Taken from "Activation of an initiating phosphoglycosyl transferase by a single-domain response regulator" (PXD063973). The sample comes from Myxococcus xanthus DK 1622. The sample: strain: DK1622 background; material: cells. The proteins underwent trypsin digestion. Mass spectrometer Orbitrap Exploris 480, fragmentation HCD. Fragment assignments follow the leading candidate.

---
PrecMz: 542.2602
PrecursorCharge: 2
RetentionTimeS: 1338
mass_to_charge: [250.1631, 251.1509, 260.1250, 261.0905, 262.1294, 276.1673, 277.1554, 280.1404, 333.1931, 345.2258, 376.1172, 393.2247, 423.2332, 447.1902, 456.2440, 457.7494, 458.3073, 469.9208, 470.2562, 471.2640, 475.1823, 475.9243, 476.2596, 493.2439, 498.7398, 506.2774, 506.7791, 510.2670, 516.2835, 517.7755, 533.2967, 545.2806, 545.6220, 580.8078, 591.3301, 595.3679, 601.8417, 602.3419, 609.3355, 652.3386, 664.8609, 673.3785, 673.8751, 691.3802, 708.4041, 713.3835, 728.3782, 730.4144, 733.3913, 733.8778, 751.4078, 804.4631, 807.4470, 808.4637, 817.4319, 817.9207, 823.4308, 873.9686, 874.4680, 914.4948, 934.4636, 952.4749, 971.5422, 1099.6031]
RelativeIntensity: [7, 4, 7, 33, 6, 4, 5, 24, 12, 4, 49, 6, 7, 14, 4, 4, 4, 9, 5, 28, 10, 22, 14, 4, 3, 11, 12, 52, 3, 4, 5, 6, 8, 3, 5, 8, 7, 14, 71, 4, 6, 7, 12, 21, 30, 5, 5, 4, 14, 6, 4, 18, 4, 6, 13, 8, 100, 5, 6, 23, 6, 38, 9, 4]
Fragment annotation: 261.0905: b(2) | 276.1673: y(2) | 376.1172: b(3) | 423.2332: y(3) | 447.1902: a(4) | 475.1823: b(4) | 493.2439: y(4)-NH3 | 510.2670: y(4) | 591.3301: y(5)-H2O | 609.3355: y(5) | 691.3802: y(6)-NH3 | 708.4041: y(6) | 823.4308: y(7) | 934.4636: y(8)-H2O | 952.4749: y(8)
Potential peptides:
1. MEDVVSFTR 99%
Elemental formula: C46H74N12O16S
Precursor mass error: -0.7 ppm
Explained intensity: 52%
Source protein: Serine/threonine protein kinase (MXAN_6183, Q1CZ59)
Measured neutral mass: 1082.506 Da
Stretches of unproven order: T8-R9